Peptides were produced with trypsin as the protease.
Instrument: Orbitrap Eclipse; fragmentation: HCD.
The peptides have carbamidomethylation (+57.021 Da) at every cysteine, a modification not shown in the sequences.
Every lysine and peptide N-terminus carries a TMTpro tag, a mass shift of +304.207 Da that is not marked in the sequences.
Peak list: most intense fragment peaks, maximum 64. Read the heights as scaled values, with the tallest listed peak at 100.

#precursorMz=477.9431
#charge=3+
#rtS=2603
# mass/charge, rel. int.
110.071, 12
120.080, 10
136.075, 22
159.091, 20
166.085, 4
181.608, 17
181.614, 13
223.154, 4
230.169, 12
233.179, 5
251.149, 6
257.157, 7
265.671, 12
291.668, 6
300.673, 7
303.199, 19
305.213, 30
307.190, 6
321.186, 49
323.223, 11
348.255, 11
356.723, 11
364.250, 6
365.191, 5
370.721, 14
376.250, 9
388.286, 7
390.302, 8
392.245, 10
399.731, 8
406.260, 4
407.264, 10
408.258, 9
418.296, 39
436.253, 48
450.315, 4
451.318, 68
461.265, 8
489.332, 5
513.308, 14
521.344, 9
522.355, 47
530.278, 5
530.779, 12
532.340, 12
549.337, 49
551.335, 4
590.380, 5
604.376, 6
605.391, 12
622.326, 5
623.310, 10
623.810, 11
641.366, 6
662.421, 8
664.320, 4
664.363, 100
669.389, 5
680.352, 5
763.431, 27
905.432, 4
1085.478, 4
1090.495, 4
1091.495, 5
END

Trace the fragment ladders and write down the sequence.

Precursor at m/z 477.9431 and 3+, hence neutral mass 1430.807 Da.

Start at 19.018 (water plus a proton) and follow the y series from the C-terminus:
y1 451.318: +432.300 = K(+304.21)
y2 522.355: +71.037 = A
y3 669.389: +147.034 = M(+15.99)
End of the y ladder to MH+: 762.43 = a stretch that the mass alone does not identify

b ions: N-terminus first, starting mass one proton (1.007):
b1 418.296: +417.289 = L/I with the terminal +304.21
b2 549.337: +131.041 = M
b3 664.363: +115.026 = D
b4 763.431: +99.068 = V
MH+ less water exceeds the last b ion by 650.37, corresponding to a stretch that the mass alone does not identify

Match = LMDVM(+15.99)AK, mass (calc.) = 1430.812 Da. The mass differences alone cannot distinguish L from I.

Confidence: high
Labelled peaks: b3+ (664.363); y1+ (451.318); b2+ (549.337); y2+ (522.355); b1+ (418.296); cleaved tag (305.213); b4+ (763.431); y3-CH4SO+ (605.391); a2+ (521.344); a1+ (390.302); y3+ (669.389)